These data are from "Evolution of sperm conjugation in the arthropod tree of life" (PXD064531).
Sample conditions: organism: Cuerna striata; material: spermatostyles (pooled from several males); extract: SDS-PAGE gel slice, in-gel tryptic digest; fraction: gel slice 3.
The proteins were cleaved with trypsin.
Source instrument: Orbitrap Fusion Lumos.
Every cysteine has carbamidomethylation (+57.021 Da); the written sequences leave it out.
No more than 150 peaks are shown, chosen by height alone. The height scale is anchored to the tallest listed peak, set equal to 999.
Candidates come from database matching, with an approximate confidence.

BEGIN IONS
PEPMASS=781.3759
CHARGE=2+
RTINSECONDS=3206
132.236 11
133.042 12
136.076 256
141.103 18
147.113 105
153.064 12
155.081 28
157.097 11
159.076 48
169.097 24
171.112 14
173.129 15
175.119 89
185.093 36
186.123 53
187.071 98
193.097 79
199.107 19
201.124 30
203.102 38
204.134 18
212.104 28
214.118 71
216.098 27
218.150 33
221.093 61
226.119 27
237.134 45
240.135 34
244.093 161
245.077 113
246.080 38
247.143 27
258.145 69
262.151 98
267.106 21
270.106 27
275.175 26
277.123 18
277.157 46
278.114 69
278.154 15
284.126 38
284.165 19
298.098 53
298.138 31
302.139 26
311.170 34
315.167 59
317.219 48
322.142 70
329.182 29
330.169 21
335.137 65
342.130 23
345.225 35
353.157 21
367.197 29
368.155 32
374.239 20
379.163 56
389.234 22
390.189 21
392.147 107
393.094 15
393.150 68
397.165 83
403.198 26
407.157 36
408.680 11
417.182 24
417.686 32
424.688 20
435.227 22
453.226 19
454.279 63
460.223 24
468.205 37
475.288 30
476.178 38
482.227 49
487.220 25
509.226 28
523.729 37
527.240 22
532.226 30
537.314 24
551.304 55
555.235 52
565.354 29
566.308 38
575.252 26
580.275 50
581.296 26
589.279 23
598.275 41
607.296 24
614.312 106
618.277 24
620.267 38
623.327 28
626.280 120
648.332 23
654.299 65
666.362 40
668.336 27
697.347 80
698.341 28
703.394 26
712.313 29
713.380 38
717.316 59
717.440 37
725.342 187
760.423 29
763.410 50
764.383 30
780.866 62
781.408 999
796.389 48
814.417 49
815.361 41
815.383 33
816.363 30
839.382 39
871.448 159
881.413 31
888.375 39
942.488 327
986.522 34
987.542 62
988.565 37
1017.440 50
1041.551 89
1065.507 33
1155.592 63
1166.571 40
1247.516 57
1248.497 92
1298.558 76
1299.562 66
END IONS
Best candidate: DAGYNVAGTVCHVAK
Estimated confidence: high, 99%
PTMs: only the fixed ones | Chemical formula: C66H104N20O22S | Theoretical neutral mass: 1560.7355 Da | Share of listed intensity explained: 28% | Cleavages seen: 13 of 14 | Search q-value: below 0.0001 | Measured neutral mass: 1560.737 Da
Ion assignments:
y1+ 147.113
y2+ 218.150
y3+ 317.219
y4+ 454.279
y5+ 614.312
y6+ 713.380
y7+ 814.417
y8+ 871.448
y9+ 942.488
y10+ 1041.551
y11+ 1155.592
b2+ 187.071
b3+ 244.093
b4+ 407.157
b6+ 620.267
y2-NH3+ 201.124
a2+ 159.076
a3+ 216.098
a4+ 379.163
int. GTV-H2O 240.135
int. GTV 258.145
int. VAGT 329.182
int. GYN 335.137
int. VCH 397.165
int. CHVA 468.205
imm C(cam) 133.042
imm Y 136.076